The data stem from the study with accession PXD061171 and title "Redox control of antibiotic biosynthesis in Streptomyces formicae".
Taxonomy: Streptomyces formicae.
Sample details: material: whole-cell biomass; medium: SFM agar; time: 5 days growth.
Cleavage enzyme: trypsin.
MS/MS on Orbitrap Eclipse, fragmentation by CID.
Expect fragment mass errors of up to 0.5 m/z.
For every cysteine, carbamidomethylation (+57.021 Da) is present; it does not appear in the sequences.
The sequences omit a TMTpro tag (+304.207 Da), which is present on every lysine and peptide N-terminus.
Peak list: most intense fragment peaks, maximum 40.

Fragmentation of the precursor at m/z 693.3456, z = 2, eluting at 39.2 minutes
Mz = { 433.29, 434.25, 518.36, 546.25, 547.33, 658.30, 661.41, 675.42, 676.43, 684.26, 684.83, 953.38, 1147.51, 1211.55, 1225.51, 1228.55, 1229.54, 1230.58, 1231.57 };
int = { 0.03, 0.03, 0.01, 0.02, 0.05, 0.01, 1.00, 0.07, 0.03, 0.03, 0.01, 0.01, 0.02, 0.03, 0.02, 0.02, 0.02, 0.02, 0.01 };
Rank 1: QIM(+15.99)ATCADR
Confidence in the match: highly likely
Chemical formula: C49[13C]7H97N15[15N]2O19S2; Monoisotopic mass: 1384.6764 Da; Precursor mass error: +0.2 ppm; Intensity explained: 14%; Backbone bonds with an ion: 3 of 8; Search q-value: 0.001; Source protein: Aldehyde dehydrogenase in hypothetical Actinobacterial gene cluster (KY5_1407c, A0A291Q4K5); Protein positions: 212-220; Precursor neutral mass: 1384.677 Da; Residues whose order the peaks leave open: M3-D8
Ions assigned: {"675.42": "b_3-H2O", "433.29": "b_1", "1211.55": "b_8", "684.26": "parent-H2O++", "546.25": "b_2", "518.36": "a_2"}